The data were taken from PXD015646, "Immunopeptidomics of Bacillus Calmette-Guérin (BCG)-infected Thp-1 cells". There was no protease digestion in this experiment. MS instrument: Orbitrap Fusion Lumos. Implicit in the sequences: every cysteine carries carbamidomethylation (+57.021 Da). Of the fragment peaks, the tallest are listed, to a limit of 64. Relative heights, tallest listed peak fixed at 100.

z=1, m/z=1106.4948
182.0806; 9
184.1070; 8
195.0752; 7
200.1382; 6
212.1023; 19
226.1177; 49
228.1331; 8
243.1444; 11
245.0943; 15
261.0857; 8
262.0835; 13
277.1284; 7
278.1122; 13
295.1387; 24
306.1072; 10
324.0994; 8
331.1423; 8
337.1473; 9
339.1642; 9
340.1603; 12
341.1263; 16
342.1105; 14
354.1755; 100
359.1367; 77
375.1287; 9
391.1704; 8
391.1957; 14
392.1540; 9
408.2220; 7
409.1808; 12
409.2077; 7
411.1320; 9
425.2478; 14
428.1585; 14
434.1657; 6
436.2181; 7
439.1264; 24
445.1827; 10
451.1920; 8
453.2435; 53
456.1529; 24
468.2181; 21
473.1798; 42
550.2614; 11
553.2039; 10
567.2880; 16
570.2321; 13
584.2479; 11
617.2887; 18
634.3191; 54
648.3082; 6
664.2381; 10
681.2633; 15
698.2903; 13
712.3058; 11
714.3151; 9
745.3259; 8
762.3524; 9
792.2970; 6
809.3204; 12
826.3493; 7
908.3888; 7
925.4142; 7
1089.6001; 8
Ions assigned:
  182.0806 y1
  409.2077 y3
  634.3191 y5
  212.1023 b2
  359.1367 b3
  473.1798 b4
  570.2321 b5
  698.2903 b6
  826.3493 b7
  925.4142 b8
  391.1957 y3-H2O
  617.2887 y5-NH3
  295.1387 b3-CH4SO
  409.1808 b4-CH4SO
  456.1529 b4-NH3
  553.2039 b5-NH3
  681.2633 b6-NH3
  762.3524 b7-CH4SO
  809.3204 b7-NH3
  908.3888 b8-NH3
  184.1070 a2
  331.1423 a3
  445.1827 a4
  340.1603 int(NPQ)
  354.1755 int(PQQ)
  453.2435 int(PQQV)
  468.2181 int(NPQQ)
  584.2479 int(PM[+15.9949]NPQ)
  712.3058 int(PM[+15.9949]NPQQ)
First choice: NPM[+15.9949]NPQQVY 0.99
Chemical formula: C47H71N13O16S | Monoisotopic mass: 1105.4862 Da | Share of listed intensity explained: 61% | Cleavages seen: 7 of 8 | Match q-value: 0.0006 | Protein: TGF-beta-activated kinase 1 and MAP3K7-binding protein 2 (TAB2, Q9NYJ8) | Protein positions: 240-248